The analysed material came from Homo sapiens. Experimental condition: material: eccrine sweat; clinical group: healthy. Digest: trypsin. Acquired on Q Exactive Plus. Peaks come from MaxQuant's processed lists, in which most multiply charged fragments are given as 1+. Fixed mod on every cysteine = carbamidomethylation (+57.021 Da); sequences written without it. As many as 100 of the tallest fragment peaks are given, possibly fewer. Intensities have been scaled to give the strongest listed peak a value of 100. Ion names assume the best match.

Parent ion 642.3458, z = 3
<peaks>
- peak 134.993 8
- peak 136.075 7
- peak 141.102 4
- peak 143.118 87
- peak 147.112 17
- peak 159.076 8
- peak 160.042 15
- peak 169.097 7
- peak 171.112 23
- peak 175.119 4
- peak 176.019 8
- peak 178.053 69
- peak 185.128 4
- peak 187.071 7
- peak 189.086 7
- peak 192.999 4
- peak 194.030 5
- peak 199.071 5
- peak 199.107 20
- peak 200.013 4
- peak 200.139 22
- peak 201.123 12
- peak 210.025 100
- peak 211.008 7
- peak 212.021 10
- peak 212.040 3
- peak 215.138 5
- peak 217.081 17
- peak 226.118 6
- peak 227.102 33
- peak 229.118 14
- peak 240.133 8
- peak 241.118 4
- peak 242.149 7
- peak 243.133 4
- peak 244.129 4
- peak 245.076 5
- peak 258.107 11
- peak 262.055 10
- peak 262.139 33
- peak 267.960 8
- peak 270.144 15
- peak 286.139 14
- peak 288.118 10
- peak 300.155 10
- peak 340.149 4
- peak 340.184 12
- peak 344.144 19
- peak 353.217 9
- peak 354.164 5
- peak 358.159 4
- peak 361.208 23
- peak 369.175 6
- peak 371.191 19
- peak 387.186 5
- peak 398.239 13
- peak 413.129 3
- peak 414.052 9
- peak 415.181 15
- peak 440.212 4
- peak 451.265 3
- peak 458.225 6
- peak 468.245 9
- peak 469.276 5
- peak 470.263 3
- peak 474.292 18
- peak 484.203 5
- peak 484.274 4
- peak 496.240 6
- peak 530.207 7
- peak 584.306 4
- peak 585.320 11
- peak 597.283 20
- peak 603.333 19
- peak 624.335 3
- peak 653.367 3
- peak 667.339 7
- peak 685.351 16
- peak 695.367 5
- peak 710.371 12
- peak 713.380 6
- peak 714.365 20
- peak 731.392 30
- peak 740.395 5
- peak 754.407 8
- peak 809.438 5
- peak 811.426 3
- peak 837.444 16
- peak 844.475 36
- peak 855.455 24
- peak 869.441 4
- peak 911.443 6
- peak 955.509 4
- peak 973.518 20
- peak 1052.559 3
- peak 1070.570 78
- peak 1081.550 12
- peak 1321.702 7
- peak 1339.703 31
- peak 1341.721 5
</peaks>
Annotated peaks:
- 147.112: y1 +K
- 262.139: y2 +D
- 361.208: y3 +V
- 474.292: y4 +I
- 603.333: y5 +E
- 731.392: y6 +Q
- 844.475: y7 +I
- 973.518: y8 +E
- 1070.570: y9 +P
- 1339.703: y12 +PAT
- 171.112: b2 +GL
- 387.186: b4 +SE
- 458.225: b5 +A
- 754.407: b8 +KPA
- 855.455: b9 +T
- 1081.550: b11 +PE
- 244.129: y2-H2O
- 585.320: y5-H2O
- 713.380: y6-H2O
- 714.365: y6-NH3
- 955.509: y8-H2O
- 1052.559: y9-H2O
- 1321.702: y12-H2O
- 869.441: y16-NH3(2+)
- 240.133: b3-H2O
- 369.175: b4-H2O
- 440.212: b5-H2O
- 837.444: b9-H2O
- 468.245: b10-NH3(2+)
- 143.118: a2
- 141.102: PA-CO internal
- 169.097: PA internal
- 189.086: SE-CO internal
- 199.071: SE-H2O internal
- 199.107: TP internal
- 200.139: AK internal
- 201.123: LS internal
- 215.138: EI-CO internal
- 217.081: SE internal
- 227.102: PE internal
- 242.149: IQ internal
- 243.133: EI internal
- 258.107: QE internal
- 270.144: PAT internal
- 288.118: SEA internal
- 340.184: PEI internal
- 371.191: EIQ internal
- 398.239: KPAT internal
- 470.263: QEIV internal
- 484.274: IQEI internal
- 496.240: PATPE internal
- 597.283: PEIQE internal
- 710.371: PEIQEI internal
Best candidate: GLSEAKPATPEIQEIVDK (0.99)
Modified residues: none; Chemical formula: C84H141N21O30; Monoisotopic mass: 1924.0153 Da; Precursor mass error: +0.1 ppm; Explained intensity: 63%; Bonds covered: 14 of 17; Protein's organism: Homo sapiens